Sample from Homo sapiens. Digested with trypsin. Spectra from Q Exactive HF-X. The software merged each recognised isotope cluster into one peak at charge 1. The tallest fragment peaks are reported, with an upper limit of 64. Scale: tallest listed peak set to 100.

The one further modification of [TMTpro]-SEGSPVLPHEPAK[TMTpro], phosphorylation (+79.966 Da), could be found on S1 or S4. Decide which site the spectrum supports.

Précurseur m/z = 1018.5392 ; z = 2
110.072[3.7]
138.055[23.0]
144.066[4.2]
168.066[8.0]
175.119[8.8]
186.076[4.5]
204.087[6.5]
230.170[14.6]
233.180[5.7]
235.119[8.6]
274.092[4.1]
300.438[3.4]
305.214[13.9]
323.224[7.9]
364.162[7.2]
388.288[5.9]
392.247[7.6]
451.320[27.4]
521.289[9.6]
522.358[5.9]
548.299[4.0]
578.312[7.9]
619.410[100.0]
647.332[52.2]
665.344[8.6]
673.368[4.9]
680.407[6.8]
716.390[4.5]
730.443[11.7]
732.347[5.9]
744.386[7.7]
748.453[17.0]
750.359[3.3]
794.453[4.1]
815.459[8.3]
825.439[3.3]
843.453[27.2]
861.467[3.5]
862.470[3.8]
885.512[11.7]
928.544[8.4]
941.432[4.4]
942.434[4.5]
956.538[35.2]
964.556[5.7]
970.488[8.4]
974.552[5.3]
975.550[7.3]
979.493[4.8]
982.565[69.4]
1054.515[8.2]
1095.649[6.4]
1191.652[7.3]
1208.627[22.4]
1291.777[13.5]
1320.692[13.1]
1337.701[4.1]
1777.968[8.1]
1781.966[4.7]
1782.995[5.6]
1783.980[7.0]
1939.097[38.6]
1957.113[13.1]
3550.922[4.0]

Site: S4. Peptide: [TMTpro]-SEGS[Phospho]PVLPHEPAK[TMTpro]. The ions b1 at 392.247, b2 at 521.289 and b3 at 578.312 fit S4 and not S1.

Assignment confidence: secure, 99%
Labelled peaks: {"imm. H": 110.072, "int. PH": 235.119, "cleaved tag": 305.214, "int. PHE": 364.162, "b1": 392.247, "y1": 451.320, "b2": 521.289, "y2": 522.358, "b3": 578.312, "y3": 619.410, "b4-H3PO4": 647.332, "int. PVLPHE": 673.368, "y4-H2O": 730.443, "b5-H3PO4": 744.386, "y4": 748.453, "b6-H3PO4": 843.453, "y5": 885.512, "b6": 941.432, "b6 M+1": 942.434, "b7-H3PO4": 956.538, "y6-H2O": 964.556, "y6": 982.565, "b7": 1054.515, "y7": 1095.649, "y9": 1291.777}